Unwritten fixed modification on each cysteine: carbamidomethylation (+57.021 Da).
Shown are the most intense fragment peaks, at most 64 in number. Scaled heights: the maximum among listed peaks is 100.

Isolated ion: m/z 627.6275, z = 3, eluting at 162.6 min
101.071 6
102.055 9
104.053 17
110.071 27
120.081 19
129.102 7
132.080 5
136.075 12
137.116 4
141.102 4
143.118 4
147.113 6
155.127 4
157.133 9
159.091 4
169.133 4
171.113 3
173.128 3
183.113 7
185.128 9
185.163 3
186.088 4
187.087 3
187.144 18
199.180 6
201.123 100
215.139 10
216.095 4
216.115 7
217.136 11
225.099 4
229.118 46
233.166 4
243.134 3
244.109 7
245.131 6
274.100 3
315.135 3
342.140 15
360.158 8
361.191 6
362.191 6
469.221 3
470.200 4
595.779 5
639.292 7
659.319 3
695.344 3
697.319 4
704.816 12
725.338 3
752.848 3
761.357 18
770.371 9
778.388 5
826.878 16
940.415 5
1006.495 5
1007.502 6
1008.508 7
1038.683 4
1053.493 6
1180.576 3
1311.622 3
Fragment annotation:
ion	m/z
a2+	201.123
b2+	229.118
imm. H	110.071
y13++	761.357
imm. M	104.053
y14++	826.878
y3+	342.140
y12++	704.816
internal-LM-CO	217.136
b13++	770.371
b3+	360.158
y11++	639.292
y9+	1053.493
internal-LM	245.131
imm. Q	101.071
y10++	595.779
y8+	940.415
y6+	697.319
y4+	470.200
internal-SH	225.099
y13-NH3++	752.848
internal-LMSH	469.221
Top candidate: DLMLMSHLQDNIQHAD
Posterior probability: 99%
Calculated monoisotopic mass: 1879.8557 Da
Mass error: +2.7 ppm
Explained intensity: 58%

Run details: The biological material was derived from Homo sapiens. Recorded for this sample: material: breast tumour tissue (FFPE) spiked with super-SILAC mix. Peptide fragmentation: HCD.